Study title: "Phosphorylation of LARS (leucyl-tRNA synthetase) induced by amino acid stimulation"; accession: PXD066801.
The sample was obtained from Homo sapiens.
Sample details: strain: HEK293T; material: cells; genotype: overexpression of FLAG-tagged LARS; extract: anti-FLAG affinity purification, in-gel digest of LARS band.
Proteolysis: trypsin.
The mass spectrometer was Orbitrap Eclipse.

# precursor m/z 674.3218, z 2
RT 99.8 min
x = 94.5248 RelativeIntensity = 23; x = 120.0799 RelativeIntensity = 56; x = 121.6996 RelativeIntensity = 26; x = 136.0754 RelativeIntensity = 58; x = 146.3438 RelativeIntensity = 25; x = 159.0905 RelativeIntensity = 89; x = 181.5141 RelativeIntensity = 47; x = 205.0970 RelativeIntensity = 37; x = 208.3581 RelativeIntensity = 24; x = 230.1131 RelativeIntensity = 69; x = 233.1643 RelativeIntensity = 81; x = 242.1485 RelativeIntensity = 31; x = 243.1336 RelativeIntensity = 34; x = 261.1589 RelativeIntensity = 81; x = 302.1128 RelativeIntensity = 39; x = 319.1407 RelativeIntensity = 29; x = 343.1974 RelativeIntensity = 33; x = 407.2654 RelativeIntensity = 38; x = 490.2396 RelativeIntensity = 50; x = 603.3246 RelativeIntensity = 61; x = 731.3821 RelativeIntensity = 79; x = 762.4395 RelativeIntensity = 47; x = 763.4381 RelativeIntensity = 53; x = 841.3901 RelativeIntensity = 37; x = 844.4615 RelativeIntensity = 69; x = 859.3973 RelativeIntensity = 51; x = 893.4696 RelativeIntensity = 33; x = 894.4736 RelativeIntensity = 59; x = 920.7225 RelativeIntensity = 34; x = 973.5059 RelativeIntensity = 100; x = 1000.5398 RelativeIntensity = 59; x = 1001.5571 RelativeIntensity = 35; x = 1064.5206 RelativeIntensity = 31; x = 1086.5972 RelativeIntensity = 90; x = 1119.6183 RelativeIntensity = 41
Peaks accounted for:
205.0970: y1
319.1407: y2
230.1131: b2
343.1974: b3
859.3973: b8
302.1128: y2-17
841.3901: b8-18
242.1485: int AAV
159.0905: imm. W
Proposed peptide: TQIVDC[Carbamidomethyl]AAVANW
Estimated probability: 90%
Mods: carbamidomethylation on C6
Molecular formula: C58H90N16O19S
Cleavages seen: 5 of 11
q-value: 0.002
Measured neutral mass: 1346.629 Da
Specificity: one end was not made by the enzyme
Order taken from the database: T1-Q2, V4-A8, V9-A10